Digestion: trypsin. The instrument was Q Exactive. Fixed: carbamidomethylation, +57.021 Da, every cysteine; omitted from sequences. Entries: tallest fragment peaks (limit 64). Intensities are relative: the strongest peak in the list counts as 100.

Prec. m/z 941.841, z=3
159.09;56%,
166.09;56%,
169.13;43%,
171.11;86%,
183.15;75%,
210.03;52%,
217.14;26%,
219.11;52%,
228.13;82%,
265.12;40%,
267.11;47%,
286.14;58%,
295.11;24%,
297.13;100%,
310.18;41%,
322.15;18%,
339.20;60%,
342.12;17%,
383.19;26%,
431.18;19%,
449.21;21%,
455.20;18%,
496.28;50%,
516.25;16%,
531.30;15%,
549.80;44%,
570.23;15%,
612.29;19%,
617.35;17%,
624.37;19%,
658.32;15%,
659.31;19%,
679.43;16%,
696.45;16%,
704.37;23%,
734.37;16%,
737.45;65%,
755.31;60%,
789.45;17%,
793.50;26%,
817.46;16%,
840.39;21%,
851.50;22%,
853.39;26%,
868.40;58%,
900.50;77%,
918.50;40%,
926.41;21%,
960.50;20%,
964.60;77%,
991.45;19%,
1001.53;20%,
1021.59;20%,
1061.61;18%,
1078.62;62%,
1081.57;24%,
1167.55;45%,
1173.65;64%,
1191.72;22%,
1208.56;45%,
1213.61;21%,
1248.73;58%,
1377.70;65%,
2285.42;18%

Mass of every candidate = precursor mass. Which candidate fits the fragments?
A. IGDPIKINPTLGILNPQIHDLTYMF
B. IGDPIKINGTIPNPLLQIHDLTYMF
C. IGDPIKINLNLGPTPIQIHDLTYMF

(C)

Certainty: 0.99
Annotated peaks: y1 (166.09); y2 (297.13); y7 (926.41); y9 (1167.55); y11 (1377.70); b2 (171.11); b3 (286.14); b4 (383.19); b5 (496.28); b6 (624.37); b7 (737.45); b8 (851.50); b10 (1078.62); b11 (1191.72); b12 (1248.73); b10-17 (1061.61); b10-17(2+) (531.30); b22-18(2+) (1173.65); internal PIQ (339.20)